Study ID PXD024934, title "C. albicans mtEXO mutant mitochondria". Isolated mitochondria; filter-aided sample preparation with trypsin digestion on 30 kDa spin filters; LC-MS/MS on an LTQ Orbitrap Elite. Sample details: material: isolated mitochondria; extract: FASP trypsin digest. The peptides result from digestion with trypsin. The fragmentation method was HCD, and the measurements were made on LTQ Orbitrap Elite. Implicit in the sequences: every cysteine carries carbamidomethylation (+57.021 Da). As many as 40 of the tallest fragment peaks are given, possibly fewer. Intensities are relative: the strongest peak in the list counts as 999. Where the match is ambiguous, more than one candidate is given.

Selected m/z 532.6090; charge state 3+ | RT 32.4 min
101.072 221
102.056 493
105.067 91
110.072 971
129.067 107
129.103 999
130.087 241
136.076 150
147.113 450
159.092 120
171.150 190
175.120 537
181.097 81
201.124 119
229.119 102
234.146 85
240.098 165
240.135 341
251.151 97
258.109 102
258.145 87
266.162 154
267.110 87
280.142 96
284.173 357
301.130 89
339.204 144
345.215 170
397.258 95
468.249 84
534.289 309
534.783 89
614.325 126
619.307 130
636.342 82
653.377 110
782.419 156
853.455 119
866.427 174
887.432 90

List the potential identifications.
EKVEQEAEQQIHK (99%)

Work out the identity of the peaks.
101.072 Q immonium
102.056 a1
110.072 H immonium
129.103 y1-H2O
130.087 y1-NH3
147.113 y1
201.124 int. VE-CO
229.119 int. VE
240.098 int. EQ-H2O
240.135 b2-H2O
251.151 int. IH
258.109 int. EQ
258.145 b2
266.162 y2-H2O
284.173 y2
339.204 b3-H2O
397.258 y3
468.249 b4-H2O
653.377 y5
782.419 y6
853.455 y7

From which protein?
Small ribosomal subunit protein uS10 (RPS20, Q5A389), residues 8 to 20.

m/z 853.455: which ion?
The ion at m/z 853.455 is y7, corresponding to the last 7 residues (AEQQIHK), charge 1+.

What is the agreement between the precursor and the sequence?
The calculated m/z is 532.6056, so the error is +6.3 ppm.

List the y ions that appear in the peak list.
y1, y2, y3, y5, y6 and y7.